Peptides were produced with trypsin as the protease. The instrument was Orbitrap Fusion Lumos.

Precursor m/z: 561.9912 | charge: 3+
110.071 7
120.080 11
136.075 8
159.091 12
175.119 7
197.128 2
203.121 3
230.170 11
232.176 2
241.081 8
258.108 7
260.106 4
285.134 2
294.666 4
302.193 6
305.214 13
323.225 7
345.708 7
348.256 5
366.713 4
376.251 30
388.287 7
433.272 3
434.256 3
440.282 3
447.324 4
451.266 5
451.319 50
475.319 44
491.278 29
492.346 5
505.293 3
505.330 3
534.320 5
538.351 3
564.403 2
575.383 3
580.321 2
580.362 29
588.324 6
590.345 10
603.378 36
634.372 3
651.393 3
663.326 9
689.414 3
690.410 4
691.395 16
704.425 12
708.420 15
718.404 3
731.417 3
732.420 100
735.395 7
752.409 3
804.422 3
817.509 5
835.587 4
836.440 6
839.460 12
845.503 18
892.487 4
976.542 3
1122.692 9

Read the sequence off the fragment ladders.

Neutral precursor mass: 1682.952 Da, from m/z 561.9912 at charge 3+.

y ladder, starting at 19.018 for water plus a proton, read from the C-terminus:
y1 451.319: +432.301 = K(+304.21)
y2 580.362: +129.043 = E
y3 708.420: +128.058 = Q
y4 839.460: +131.040 = M
Remainder from the last y ion to MH+: 844.50 = a gap (residues unknown)

b series, N-terminal end first, starting from the mass of a proton (1.007):
b1 376.251: +375.244 = A with the terminal +304.21
b2 475.319: +99.068 = V
b3 603.378: +128.059 = Q
b4 732.420: +129.042 = E
b5 845.503: +113.083 = L/I
b6 976.542: +131.039 = M
Remaining mass between the last b ion and MH+ - H2O: 689.41 = a gap (residues unknown)

This spectrum was matched to [TMTpro]-AVQEIMQEK[TMTpro], which has a computed mass of 1682.952 Da. Caveat: nothing in these steps tells L from I.

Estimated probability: 99%
Assigned peaks:
732.420 b4
451.319 y1
475.319 b2
603.378 b3
376.251 b1
580.362 y2
845.503 b5
691.395 y3-NH3
708.420 y3
305.214 whole tag
704.425 a4
839.460 y4
258.108 internal QE
345.708 y3-H2O^2
348.256 a1
817.509 a5
260.106 internal MQ
690.410 y3-H2O
447.324 a2
976.542 b6
575.383 a3
Another precursor seems to contribute: [TMTpro]-QDDWTFHYLR (3+, m/z 562.28): y1 175.119, y3 451.266, y4 588.324, b3 663.326, y5 735.395, y6 836.440